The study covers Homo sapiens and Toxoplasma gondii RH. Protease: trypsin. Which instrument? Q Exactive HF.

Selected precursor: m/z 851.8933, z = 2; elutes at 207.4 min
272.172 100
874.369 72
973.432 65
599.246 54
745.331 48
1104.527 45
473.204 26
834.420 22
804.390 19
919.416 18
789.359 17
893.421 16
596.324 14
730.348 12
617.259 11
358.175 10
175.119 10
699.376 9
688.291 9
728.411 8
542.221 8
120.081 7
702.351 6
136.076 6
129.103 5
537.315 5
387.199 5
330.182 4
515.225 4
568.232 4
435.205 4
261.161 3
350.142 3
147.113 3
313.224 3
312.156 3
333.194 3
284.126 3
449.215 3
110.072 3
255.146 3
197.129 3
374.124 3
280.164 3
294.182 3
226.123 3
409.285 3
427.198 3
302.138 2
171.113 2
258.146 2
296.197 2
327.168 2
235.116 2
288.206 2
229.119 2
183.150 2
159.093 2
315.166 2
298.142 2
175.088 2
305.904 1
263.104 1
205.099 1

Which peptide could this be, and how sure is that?
- [Gln->pyro-Glu]-QFVDSGLVEGWDDPR (99%)

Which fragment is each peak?
120.081: imm. F; 159.093: imm. W; 171.113: internal GL; 175.119: y_1; 229.119: internal VE; 255.146: y_2-NH3; 258.146: internal SGL; 272.172: y_2; 284.126: internal VDS-H2O; 302.138: internal VDS; 330.182: a_3; 358.175: b_3; 387.199: y_3; 473.204: b_4; 542.221: b_5-H2O; 599.246: b_6-H2O; 617.259: b_6; 702.351: a_7; 730.348: b_7; 745.331: y_6; 874.369: y_7; 973.432: y_8

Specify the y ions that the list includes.
y1, y2, y3, y6, y7 and y8.

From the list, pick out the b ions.
b3, b4, b6 and b7.

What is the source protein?
glutamate--tRNA ligase (TGVEG_263870, V4YUG0, Toxoplasma gondii), residues 540 to 554 (shared; other genes: 1).